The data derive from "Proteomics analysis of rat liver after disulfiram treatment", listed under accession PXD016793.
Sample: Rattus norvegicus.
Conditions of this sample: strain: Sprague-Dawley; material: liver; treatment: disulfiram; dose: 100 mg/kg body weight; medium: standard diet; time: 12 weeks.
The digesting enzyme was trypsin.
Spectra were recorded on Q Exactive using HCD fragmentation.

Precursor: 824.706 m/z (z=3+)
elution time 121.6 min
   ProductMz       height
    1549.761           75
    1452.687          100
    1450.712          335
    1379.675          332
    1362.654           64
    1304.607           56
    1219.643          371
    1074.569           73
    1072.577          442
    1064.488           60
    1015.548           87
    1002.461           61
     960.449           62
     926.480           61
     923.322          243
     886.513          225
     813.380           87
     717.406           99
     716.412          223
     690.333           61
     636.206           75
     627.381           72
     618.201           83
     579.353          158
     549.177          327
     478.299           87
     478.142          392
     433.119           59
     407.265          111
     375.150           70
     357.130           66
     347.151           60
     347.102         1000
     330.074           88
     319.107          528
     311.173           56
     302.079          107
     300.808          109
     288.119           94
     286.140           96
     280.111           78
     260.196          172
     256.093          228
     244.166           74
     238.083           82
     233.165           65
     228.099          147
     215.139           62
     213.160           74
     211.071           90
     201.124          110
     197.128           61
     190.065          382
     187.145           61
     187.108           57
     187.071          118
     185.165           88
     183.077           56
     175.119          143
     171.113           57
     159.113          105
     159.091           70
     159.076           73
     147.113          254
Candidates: {"(cam)-C(cam)EMASTGEVAC(cam)FGEGIHTAFLK": 0.85}
Molecular formula: C105H162N28O35S3 | Cleavages seen: 17 of 21 | Protein's organism: Rattus norvegicus | Observed mass: 2471.096 Da
Peak assignments:
147.113  y1+
159.076  AS internal
171.113  VA internal
187.071  GE internal
190.065  a1+
260.196  y2+
286.140  GEV internal
288.119  TGE internal
319.107  a2+
347.102  b2+
375.150  STGE internal
407.265  y3+
478.142  b3+
478.299  y4+
549.177  b4+
579.353  y5+
618.201  b5-H2O+
636.206  b5+
716.412  y6+
886.513  y8+
923.322  b8+
1015.548  y9+
1072.577  y10+
1219.643  y11+
1362.654  y12-NH3+
1379.675  y12+
1450.712  y13+